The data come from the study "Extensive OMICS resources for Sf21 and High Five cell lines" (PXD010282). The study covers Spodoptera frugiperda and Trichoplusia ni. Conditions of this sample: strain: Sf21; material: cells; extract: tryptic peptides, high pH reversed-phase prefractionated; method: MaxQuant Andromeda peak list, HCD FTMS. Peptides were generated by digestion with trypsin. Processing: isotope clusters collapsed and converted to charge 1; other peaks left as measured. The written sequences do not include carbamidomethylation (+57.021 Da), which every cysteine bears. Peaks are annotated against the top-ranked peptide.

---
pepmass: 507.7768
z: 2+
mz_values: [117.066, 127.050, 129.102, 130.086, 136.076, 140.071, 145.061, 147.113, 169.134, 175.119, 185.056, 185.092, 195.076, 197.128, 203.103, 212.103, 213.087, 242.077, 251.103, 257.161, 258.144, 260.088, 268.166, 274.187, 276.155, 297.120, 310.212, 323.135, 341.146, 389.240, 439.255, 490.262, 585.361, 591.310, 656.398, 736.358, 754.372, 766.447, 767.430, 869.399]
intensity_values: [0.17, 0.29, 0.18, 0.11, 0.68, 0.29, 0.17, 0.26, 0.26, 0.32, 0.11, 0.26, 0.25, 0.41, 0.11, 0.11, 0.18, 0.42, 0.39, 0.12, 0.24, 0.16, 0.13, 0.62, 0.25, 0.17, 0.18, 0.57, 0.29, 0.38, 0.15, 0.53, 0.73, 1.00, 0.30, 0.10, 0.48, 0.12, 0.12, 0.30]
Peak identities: 147.113 y1 +K, 276.155 y2 +E, 389.240 y3 +I, 585.361 y5 +PV, 656.398 y6 +A, 129.102 y1-H2O, 130.086 y1-NH3, 258.144 y2-H2O, 766.447 y7-H2O, 767.430 y7-NH3, 213.087 b2-H2O, 341.146 b3-H2O, 203.103 a2, 268.166 int APV, 310.212 int PVI, 439.255 int PVIE
Rank 1: ETQAPVIEK (0.99)
Molecular formula: C44H75N11O16; Share of listed intensity explained: 31%; Bonds covered: 5 of 8; Neutral mass: 1013.539 Da; Stretches of unproven order: E1-Q3, P5-V6